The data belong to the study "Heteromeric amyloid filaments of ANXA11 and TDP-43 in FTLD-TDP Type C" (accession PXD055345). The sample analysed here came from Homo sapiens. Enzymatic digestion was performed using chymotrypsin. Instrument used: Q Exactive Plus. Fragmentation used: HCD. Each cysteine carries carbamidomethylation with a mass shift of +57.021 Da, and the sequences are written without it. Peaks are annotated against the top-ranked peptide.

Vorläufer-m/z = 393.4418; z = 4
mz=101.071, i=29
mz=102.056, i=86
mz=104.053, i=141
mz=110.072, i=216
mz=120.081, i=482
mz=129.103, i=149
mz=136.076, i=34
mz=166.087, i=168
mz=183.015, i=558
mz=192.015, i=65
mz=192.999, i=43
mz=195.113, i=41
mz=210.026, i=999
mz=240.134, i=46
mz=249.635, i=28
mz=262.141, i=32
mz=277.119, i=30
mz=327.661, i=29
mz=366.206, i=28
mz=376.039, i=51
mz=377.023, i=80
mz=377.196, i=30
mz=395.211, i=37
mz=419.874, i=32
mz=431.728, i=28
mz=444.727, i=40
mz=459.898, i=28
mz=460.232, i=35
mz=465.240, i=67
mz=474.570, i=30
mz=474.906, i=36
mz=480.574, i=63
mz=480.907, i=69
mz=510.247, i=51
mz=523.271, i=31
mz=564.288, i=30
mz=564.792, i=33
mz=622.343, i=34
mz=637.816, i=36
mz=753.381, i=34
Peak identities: [(166.087, "y1"), (480.574, "y11³⁺"), (327.661, "b5²⁺"), (753.381, "b6"), (377.196, "b6²⁺"), (510.247, "b8²⁺"), (277.119, "y2-H2O"), (523.271, "TRHQ internal"), (101.071, "Imm-Q"), (102.056, "Imm-E"), (104.053, "Imm-M"), (110.072, "Imm-H"), (120.081, "Imm-F"), (480.907, "y11³⁺ M+1")]
Interpretation: MTRHQVHEKEEF 0.90
PTMs: none
Monoisotopic mass: 1569.7358 Da
Precursor error: +1.5 ppm
From protein: Neurofibromin (NF1, P21359)
Residues: 1573-1584
Precursor neutral mass: 1569.738 Da